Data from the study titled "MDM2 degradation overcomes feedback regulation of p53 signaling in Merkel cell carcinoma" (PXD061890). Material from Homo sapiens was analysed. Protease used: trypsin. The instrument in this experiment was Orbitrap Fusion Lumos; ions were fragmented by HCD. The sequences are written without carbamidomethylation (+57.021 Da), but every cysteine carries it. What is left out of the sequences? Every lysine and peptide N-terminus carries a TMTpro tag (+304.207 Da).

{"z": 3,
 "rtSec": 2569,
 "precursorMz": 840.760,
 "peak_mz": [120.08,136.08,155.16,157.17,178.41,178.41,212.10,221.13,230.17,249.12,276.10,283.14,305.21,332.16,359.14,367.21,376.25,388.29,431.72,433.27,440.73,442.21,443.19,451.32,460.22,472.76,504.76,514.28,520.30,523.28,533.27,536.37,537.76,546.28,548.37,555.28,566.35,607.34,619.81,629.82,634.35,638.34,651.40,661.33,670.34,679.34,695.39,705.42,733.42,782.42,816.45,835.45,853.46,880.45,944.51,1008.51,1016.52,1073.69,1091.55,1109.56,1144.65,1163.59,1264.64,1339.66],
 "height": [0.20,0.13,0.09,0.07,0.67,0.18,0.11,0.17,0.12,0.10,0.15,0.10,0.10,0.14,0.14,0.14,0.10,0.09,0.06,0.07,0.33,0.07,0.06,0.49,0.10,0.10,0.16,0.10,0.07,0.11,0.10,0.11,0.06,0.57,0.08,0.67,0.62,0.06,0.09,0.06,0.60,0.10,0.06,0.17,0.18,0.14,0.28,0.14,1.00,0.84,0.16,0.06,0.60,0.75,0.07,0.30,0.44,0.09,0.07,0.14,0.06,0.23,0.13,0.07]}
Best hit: AGSNVM[Oxidation]QTFTFYASEDK
How sure: 99%
Monoisotopic mass: 2519.2499 Da
Bond coverage: 16 of 16
From protein: Betaine--homocysteine S-methyltransferase 1 (BHMT, Q93088)
Protein positions: 66-82
Measured neutral mass: 2519.258 Da
Order not shown by the fragments: none
Fragment ions: 451.32 -> y1 | 566.35 -> y2 | 695.39 -> y3 | 782.42 -> y4 | 853.46 -> y5 | 1016.52 -> y6 | 1163.59 -> y7 | 1264.64 -> y8 | 376.25 -> b1 | 433.27 -> b2 | 520.30 -> b3 | 634.35 -> b4 | 733.42 -> b5 | 880.45 -> b6 | 1008.51 -> b7 | 1109.56 -> b8 | 835.45 -> y5-H2O | 816.45 -> b6-CH4SO | 944.51 -> b7-CH4SO | 1091.55 -> b8-H2O | 1339.66 -> b10-H2O | 705.42 -> a5 | 221.13 -> int(TF-CO) | 249.12 -> int(TF) | 276.10 -> int(M[Oxidation]Q) | 120.08 -> F immonium | 136.08 -> Y immonium | 305.21 -> tag ion